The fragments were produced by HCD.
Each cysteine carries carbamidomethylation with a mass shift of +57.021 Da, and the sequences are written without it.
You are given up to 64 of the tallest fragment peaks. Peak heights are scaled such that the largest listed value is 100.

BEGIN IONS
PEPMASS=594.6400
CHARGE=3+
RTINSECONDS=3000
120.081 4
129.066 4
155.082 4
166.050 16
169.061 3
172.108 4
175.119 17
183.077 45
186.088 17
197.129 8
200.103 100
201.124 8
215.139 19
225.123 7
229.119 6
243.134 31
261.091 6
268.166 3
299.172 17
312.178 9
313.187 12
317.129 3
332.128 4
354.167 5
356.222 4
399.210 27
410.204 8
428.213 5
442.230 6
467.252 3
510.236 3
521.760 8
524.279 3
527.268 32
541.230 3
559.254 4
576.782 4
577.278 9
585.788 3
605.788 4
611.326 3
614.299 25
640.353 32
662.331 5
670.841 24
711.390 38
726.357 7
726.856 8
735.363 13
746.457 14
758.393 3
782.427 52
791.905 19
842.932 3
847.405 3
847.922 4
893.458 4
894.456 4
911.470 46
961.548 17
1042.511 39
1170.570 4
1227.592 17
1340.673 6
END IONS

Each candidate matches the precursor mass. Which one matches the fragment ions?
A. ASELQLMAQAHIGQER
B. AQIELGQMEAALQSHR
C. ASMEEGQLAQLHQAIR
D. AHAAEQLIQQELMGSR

B, peptide AQIELGQMEAALQSHR. Series b and y, matched ions: 1 for A, 21 for B, 1 for C and 1 for D.

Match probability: 0.99
Matched peaks:
b2 200.103
y7 782.427
y8 911.470
b2-NH3 183.077
y9 1042.511
y6 711.390
y5 640.353
y4 527.268
int(IE) 243.134
y3 399.210
y11²⁺ 614.299
y12²⁺ 670.841
int(IE-CO) 215.139
y14²⁺ 791.905
y1 175.119
y11 1227.592
int(LGQ) 299.172
int(GQ) 186.088
y13²⁺ 735.363
b3 313.187
y2 312.178
y10-NH3²⁺ 577.278
y13-NH3²⁺ 726.856
y9²⁺ 521.760
y13-H2O²⁺ 726.357
int(IE-H2O) 225.123
int(ME) 261.091
b4 442.230
y12 1340.673
int(ELGQ) 428.213
y12-NH3²⁺ 662.331
a2 172.108
y10-H2O²⁺ 576.782
y10 1170.570
y8-H2O iso1 894.456
int(MEA) 332.128
y11-NH3²⁺ 605.788
y8-H2O 893.458
y10²⁺ 585.788
int(GQM) 317.129